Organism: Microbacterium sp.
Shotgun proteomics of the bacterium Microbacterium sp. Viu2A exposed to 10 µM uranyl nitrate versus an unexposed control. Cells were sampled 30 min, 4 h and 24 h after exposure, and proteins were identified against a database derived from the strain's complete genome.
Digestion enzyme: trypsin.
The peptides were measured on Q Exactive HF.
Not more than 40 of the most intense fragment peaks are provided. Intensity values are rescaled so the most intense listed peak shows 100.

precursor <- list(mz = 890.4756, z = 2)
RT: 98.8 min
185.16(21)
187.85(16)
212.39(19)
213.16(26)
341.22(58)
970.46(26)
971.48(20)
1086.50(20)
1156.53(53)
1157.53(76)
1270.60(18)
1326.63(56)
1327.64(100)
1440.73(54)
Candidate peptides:
1. IVQIGIADFANSAAYAR: 90%
Modifications: none
Chemical formula: C80H126N22O24
Theoretical neutral mass: 1778.9315 Da
Explained intensity: 43%
Precursor neutral mass: 1778.937 Da
Order not shown by the fragments: I1-V2, G5-I6, A7-D8, F9-R17
Identified fragments: 970.46 (y9); 1156.53 (y11); 1326.63 (y13); 213.16 (b2); 341.22 (b3); 185.16 (a2)